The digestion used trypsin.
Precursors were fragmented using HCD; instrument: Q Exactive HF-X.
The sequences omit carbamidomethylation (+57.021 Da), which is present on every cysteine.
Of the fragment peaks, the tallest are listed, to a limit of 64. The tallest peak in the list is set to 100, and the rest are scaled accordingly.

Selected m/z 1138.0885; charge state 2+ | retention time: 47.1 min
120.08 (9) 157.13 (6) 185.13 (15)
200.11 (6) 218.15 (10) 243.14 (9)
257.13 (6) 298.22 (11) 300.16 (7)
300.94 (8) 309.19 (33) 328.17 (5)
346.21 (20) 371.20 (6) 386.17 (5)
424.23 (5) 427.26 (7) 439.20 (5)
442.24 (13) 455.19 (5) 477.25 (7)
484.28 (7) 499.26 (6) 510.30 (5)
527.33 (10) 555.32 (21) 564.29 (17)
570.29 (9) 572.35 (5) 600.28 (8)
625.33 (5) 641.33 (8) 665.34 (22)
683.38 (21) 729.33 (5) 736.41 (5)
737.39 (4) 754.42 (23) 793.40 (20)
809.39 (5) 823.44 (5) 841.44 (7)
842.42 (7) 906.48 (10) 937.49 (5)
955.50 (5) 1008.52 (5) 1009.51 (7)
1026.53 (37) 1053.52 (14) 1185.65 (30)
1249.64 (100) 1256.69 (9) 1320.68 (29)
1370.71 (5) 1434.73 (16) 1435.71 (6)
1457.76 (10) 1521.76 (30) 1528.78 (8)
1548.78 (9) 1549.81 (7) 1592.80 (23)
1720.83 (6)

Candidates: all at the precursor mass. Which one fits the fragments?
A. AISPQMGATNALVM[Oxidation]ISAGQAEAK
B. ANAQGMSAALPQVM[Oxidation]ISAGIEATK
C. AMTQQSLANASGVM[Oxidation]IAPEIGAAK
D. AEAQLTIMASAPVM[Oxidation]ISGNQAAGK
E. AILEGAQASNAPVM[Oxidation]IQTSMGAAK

Which one? E, AILEGAQASNAPVM[Oxidation]IQTSMGAAK. The number of matched b and y ions is 2 for A, 1 for B, 2 for C, 1 for D and 23 for E.

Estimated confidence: 0.99
Ions assigned: [(218.15, "y2 +AK"), (346.21, "y4 +GA"), (477.25, "y5 +M"), (564.29, "y6 +S"), (665.34, "y7 +T"), (793.40, "y8 +Q"), (906.48, "y9 +I"), (1053.52, "y10 +M[Oxidation]"), (1249.64, "y12 +PV"), (625.33, "y12^2"), (1320.68, "y13 +A"), (1434.73, "y14 +N"), (1521.76, "y15 +S"), (1592.80, "y16 +A"), (185.13, "b2 +AI"), (298.22, "b3 +L"), (427.26, "b4 +E"), (484.28, "b5 +G"), (555.32, "b6 +A"), (683.38, "b7 +Q"), (754.42, "b8 +A"), (955.50, "b10 +SN"), (1026.53, "b11 +A"), (1185.65, "y12-CH4SO"), (1256.69, "y13-CH4SO"), (1457.76, "y15-CH4SO"), (736.41, "b8-H2O"), (737.39, "b8-NH3"), (823.44, "b9-H2O"), (937.49, "b10-H2O"), (1008.52, "b11-H2O"), (1009.51, "b11-NH3"), (157.13, "a2"), (527.33, "a6"), (200.11, "internal AQ"), (243.14, "internal LE"), (257.13, "internal GAQ"), (300.16, "internal LEG"), (328.17, "internal GAQA"), (371.20, "internal LEGA"), (386.17, "internal EGAQ")]